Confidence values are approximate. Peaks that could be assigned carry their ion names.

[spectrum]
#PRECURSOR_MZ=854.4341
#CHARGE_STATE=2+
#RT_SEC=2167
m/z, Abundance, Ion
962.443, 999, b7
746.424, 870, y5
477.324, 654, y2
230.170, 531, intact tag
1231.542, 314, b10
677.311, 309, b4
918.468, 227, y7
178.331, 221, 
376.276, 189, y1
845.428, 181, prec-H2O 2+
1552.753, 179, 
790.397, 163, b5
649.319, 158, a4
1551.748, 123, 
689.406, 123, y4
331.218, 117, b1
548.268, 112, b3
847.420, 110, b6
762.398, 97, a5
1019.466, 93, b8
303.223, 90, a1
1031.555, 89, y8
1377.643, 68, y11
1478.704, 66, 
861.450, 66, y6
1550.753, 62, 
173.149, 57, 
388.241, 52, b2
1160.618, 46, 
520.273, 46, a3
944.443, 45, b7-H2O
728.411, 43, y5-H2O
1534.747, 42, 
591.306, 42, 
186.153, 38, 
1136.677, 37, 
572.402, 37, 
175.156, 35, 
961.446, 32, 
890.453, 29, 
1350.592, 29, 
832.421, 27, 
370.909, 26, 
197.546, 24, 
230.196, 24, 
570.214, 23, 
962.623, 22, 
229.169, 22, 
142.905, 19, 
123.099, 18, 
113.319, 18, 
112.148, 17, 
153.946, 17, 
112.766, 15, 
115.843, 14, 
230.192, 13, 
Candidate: [TMT6plex]-TGC[Carbamidomethyl]ELGDGPDTK[TMT6plex] [confident, 99%]
PTMs: a TMT 6/10/11-plex tag on the N-terminus, carbamidomethylation on C3 and a TMT 6/10/11-plex tag on K12
Calculated mass: 1706.8551 Da
Precursor mass error: -0.8 ppm
Explained intensity: 81%
Protein: P antigen family member 1 (PAGE1, O75459)
Protein positions: 71-82
Measured neutral mass: 1706.854 Da
Stretches of unproven order: P9-D10

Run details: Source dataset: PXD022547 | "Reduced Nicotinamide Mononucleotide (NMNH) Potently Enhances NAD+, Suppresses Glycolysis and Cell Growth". Material from Homo sapiens was analysed. Conditions of this sample: material: cultured cells. Digestion enzyme: trypsin. Fragmentation by HCD; spectra measured on Orbitrap Fusion Lumos.